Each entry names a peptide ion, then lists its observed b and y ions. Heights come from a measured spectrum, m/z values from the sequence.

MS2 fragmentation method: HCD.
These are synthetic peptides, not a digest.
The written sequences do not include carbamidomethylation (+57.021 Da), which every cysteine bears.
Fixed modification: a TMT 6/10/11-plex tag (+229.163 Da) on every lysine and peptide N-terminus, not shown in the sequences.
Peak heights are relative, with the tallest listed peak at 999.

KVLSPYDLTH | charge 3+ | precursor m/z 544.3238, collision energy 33
156.077 (999) <y1> | 257.124 (200) <y2> | 294.218 (40) <b1++> | 343.752 (70) <b2++> | 370.208 (40) <y3> | 400.294 (130) <b3++> | 443.810 (240) <b4++> | 573.868 (70) <b6++> | 587.428 (10) <b1> | 631.381 (989) <b7++>
686.497 (10) <b2> | 687.924 (180) <b8++> | 738.447 (100) <b9++> | 799.581 (20) <b3> | 886.613 (30) <b4> | 1261.756 (10) <b7>

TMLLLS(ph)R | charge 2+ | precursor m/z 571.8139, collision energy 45
175.119 (200) <y1> | 331.218 (310) <b1> | 462.258 (729) <b2> | 575.342 (999) <b3> | 688.427 (420) <b4> | 801.511 (40) <b5>

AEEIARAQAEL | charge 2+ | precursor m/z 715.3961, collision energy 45
132.102 (90) <y1> | 301.207 (260) <b1> | 430.250 (350) <b2> | 450.261 (80) <b6++> | 549.809 (40) <b8++> | 559.292 (999) <b3> | 585.327 (30) <b9++> | 672.377 (659) <b4> | 687.378 (70) <y6> | 743.414 (360) <b5>
758.416 (170) <y7> | 871.500 (110) <y8> | 970.552 (40) <b7> | 1000.542 (90) <y9> | 1129.585 (50) <y10>

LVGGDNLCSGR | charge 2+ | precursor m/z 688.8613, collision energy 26
175.119 (260) <y1> | 343.254 (749) <b1> | 442.323 (460) <b2> | 479.203 (80) <y4> | 499.344 (130) <b3> | 556.366 (80) <b4> | 671.393 (919) <b5> | 706.330 (999) <y6> | 785.435 (150) <b6> | 878.378 (150) <y8>
898.520 (280) <b7> | 935.400 (659) <y9> | 1034.468 (779) <y10> | 1058.550 (140) <b8> | 1145.582 (80) <b9> | 1202.604 (230) <b10>

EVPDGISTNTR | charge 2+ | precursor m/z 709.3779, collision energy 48
175.119 (250) <y1> | 276.167 (70) <y2> | 359.213 (999) <b1> | 390.210 (40) <y3> | 458.281 (320) <b2> | 491.257 (30) <y4> | 578.289 (40) <y5> | 670.361 (130) <b4> | 691.373 (10) <y6> | 727.382 (170) <b5>
748.395 (290) <y7> | 840.466 (20) <b6> | 863.422 (20) <y8> | 960.474 (40) <y9> | 1059.543 (20) <y10>

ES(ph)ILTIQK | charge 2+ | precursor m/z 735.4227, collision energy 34
359.213 (609) <b1> | 376.276 (999) <y1> | 504.334 (549) <y2> | 526.211 (160) <b2> | 617.418 (290) <y3> | 718.466 (480) <y4> | 752.379 (120) <b4> | 831.550 (420) <y5> | 944.634 (300) <y6>

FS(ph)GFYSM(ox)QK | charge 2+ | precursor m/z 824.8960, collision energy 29
376.276 (759) <y1> | 377.239 (999) <b1> | 504.334 (390) <y2> | 544.237 (609) <b2> | 601.258 (80) <b3> | 651.370 (190) <y3> | 738.402 (400) <y4> | 748.327 (440) <b4> | 901.465 (300) <y5> | 911.390 (250) <b5>
1048.533 (80) <y6> | 1105.555 (629) <y7> | 1272.553 (40) <y8> | 1273.516 (60) <b8>

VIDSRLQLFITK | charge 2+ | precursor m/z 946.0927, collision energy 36
329.239 (110) <b1> | 376.276 (300) <y1> | 442.323 (30) <b2> | 477.323 (230) <y2> | 557.350 (190) <b3> | 590.407 (120) <y3> | 624.406 (40) <y8++> | 651.393 (50) <b9++> | 667.922 (999) <y9++> | 707.935 (30) <b10++>
725.435 (40) <y10++> | 737.476 (100) <y4> | 758.458 (50) <b11++> | 800.483 (80) <b5> | 850.560 (60) <y5> | 913.567 (90) <b6> | 978.619 (40) <y6> | 1041.625 (30) <b7> | 1091.703 (80) <y7> | 1301.778 (60) <b9>
1334.836 (170) <y9> | 1414.862 (40) <b10> | 1515.910 (50) <b11> | 1562.947 (30) <y11>

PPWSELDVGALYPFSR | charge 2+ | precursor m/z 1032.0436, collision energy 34
175.119 (166) <y1> | 506.272 (333) <y4> | 610.355 (166) <b3> | 826.430 (166) <b5> | 910.478 (166) <y8> | 1009.547 (999) <y9> | 1054.541 (999) <b7> | 1736.864 (166) <y15>